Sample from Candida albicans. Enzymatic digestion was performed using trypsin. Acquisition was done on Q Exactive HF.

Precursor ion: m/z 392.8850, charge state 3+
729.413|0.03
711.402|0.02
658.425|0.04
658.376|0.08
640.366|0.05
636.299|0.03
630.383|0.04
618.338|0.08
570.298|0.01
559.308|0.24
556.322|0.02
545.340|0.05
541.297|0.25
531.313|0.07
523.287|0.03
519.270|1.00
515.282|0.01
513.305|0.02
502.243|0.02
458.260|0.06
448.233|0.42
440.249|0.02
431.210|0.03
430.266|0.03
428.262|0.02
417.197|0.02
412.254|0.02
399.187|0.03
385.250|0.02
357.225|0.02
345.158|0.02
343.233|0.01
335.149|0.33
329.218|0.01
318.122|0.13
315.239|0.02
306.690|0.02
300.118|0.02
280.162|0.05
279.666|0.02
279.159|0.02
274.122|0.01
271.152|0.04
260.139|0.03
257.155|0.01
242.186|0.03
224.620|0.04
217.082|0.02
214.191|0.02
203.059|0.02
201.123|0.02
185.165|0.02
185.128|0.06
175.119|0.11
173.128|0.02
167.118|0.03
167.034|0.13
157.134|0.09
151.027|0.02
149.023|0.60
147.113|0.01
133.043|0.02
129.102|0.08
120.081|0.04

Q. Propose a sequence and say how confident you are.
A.
1. KLSETVAIC[Carbamidomethyl]R (confidence 99%)

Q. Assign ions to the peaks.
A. {"133.043": "C(cam) immonium", "157.134": "internal AI-CO", "173.128": "internal LS-CO", "175.119": "y1", "185.128": "internal AI", "201.123": "internal LS", "214.191": "a2", "217.082": "internal SE", "224.620": "y3^2", "242.186": "b2", "260.139": "y4^2", "271.152": "b5-H2O^2", "274.122": "internal IC[Carbamidomethyl]", "318.122": "y2-NH3", "329.218": "b3", "335.149": "y2", "345.158": "internal AIC[Carbamidomethyl]", "417.197": "internal SETV", "430.266": "a4", "431.210": "y3-NH3", "440.249": "b4-H2O", "448.233": "y3", "458.260": "b4", "502.243": "y4-NH3", "519.270": "y4", "531.313": "a5", "541.297": "b5-H2O", "559.308": "b5", "618.338": "y5", "630.383": "a6", "640.366": "b6-H2O", "658.376": "b6", "711.402": "b7-H2O", "729.413": "b7"}

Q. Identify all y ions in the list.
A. y1, y2, y3, y4 and y5.

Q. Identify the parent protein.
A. Secreted beta-glucosidase SUN41 (SUN41, Q59NP5), residues 265 to 274.

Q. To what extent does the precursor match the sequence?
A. The error is -0.1 ppm, given a calculated m/z of 392.8850.

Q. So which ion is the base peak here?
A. m/z: 519.270 | Ion: y4 | Description: the last 4 residues (AICR), charge 1+